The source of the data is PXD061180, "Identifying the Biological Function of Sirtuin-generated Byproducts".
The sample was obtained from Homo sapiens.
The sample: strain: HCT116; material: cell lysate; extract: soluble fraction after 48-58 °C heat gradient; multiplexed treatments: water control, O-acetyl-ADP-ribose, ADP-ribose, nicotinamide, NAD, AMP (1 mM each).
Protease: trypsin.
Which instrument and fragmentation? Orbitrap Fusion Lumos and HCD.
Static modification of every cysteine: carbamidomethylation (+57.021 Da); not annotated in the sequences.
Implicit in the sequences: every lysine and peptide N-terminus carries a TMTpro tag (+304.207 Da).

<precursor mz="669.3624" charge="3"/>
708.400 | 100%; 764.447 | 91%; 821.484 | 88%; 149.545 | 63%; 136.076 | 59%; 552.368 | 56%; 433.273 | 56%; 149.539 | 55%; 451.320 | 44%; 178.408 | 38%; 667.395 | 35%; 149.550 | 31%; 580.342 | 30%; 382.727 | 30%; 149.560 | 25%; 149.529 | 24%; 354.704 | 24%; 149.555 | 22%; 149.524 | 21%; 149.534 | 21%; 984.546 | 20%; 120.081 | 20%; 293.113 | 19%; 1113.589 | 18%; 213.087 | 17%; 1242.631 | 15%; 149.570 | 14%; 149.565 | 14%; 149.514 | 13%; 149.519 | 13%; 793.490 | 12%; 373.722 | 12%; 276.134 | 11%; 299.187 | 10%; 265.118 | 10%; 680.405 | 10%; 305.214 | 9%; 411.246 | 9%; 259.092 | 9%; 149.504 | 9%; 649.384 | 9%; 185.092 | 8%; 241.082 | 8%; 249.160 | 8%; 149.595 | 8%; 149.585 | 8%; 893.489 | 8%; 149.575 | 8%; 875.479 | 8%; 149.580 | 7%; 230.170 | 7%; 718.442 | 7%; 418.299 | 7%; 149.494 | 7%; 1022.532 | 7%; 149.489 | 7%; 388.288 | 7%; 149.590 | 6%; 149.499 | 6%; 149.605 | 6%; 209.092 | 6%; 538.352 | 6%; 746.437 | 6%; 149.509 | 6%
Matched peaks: 451.320 = y1, 552.368 = y2, 667.395 = y3, 764.447 = y4, 382.727 = y4^2, 893.489 = y5, 1022.532 = y6, 433.273 = b1, 580.342 = b2, 708.400 = b3, 821.484 = b4, 984.546 = b5, 1113.589 = b6, 1242.631 = b7, 649.384 = y3-H2O, 746.437 = y4-H2O, 373.722 = y4-H2O^2, 875.479 = y5-H2O, 680.405 = a3, 793.490 = a4, 185.092 = int(PD-CO), 213.087 = int(PD), 241.082 = int(EE-H2O), 259.092 = int(EE), 265.118 = int(YE-CO), 276.134 = int(FQ), 293.113 = int(YE), 120.081 = Imm-F, 136.076 = Imm-Y, 305.214 = tag ion
Interpretation: QFQLYEEPDTK
P(correct): 99%
Runners-up: none
Formula: C79[13C]14H142N16[15N]4O28
Calculated monoisotopic mass: 2005.0654 Da
Mass error: +0.0 ppm
Precursor neutral mass: 2005.065 Da